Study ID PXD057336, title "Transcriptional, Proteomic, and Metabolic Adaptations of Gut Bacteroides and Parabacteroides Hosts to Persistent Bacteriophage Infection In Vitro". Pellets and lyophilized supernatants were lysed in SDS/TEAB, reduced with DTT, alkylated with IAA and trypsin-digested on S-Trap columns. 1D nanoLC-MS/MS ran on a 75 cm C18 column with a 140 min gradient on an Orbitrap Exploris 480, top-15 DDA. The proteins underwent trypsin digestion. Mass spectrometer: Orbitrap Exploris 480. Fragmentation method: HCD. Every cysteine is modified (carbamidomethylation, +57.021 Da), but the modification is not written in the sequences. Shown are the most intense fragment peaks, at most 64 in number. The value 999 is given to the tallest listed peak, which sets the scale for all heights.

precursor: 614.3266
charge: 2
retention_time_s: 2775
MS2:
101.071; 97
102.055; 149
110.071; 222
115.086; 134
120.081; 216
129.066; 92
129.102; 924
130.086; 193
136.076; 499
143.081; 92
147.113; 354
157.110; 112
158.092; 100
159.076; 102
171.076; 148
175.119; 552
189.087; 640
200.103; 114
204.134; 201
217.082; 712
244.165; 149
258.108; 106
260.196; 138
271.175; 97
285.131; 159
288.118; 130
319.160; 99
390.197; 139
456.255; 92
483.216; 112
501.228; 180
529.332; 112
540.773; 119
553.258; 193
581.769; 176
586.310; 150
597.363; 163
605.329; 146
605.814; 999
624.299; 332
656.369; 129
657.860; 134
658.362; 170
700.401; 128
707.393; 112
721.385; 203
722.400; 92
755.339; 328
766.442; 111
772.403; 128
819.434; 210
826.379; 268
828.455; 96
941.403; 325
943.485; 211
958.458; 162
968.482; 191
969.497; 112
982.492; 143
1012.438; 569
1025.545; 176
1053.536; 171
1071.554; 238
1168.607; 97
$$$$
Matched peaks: 175.119 -> y1 +R | 772.403 -> y6 | 958.458 -> y8 +GE | 1071.554 -> y9 +I | 456.255 -> b4 | 656.369 -> b6 +SI | 819.434 -> b7 +Y | 982.492 -> b8 +Y | 1053.536 -> b9 +A | 157.110 -> y1-H2O | 158.092 -> y1-NH3 | 1025.545 -> a9 | 605.329 -> prec-H2O++ | 605.814 -> prec-NH3++ | 102.055 -> imm E | 136.076 -> imm Y
Interpretation: RIGESIYYAR 99%
Monoisotopic mass: 1226.6408 Da; Mass error: -1.7 ppm; Bonds covered: 7 of 9; Observed mass: 1226.639 Da; Residues the ladder does not order: G3-E4, S5-I6
Likely interfering peptide: SEADAMAYADGK (2+), giving 147.113 -> y1 | 204.134 -> y2 | 217.082 -> b2 | 288.118 -> b3 | 319.160 -> y3 | 390.197 -> y4 | 553.258 -> y5 | 624.299 -> y6 | 755.339 -> y7 | 826.379 -> y8 | 941.403 -> y9 | 1012.438 -> y10